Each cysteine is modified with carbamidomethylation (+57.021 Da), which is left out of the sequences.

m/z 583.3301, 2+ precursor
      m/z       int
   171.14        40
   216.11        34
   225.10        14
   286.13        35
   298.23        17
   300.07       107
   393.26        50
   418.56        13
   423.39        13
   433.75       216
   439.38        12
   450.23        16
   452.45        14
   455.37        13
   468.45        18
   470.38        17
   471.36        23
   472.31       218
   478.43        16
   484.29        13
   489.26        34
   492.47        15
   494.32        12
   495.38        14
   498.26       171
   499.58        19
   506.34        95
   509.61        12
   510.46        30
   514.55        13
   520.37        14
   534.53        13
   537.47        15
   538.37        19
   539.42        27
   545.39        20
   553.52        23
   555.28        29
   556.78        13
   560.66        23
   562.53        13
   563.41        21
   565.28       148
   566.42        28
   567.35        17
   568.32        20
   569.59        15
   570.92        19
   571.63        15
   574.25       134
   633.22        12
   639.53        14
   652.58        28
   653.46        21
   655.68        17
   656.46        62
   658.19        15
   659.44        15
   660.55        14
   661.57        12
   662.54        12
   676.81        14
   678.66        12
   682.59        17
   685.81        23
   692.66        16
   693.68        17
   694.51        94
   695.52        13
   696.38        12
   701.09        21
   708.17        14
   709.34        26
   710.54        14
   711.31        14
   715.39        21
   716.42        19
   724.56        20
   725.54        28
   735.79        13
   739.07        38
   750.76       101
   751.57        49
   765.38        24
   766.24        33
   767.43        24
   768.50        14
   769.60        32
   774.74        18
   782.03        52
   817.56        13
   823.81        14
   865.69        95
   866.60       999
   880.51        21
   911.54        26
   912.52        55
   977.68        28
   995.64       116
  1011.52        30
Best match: GLEPLAIWMK(+8.01) (99%)
Theoretical neutral mass: 1164.6457 Da
Intensity explained: 55%
Bond coverage: 7 of 9
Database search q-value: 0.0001
Protein: S1 RNA binding domain protein (NWMN_1969, A0A0H3KHW5)
Position in protein: 121-130
Protein's organism: Staphylococcus aureus
Measured neutral mass: 1164.646 Da
Assigned peaks: 866.60 = y7, 472.31 = y3, 433.75 = y7^2, 498.26 = y8^2, 574.25 = parent-H2O^2, 995.64 = y8, 300.07 = b3, 694.51 = b7, 656.46 = y5, 171.14 = b2, 286.13 = y2, 769.60 = y6, 1011.52 = b9, 510.46 = b5, 977.68 = y8-H2O, 880.51 = b8, 563.41 = b6-H2O, 568.32 = y4-NH3, 695.52 = b7 13C

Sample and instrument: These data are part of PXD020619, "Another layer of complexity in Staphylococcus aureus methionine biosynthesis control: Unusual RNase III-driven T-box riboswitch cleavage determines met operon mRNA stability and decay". The sample was prepared from Staphylococcus aureus subsp. aureus str. Newman. The proteins underwent trypsin digestion. Fragmentation method: CID. Fragment masses are of low resolution, good to about 0.5 m/z.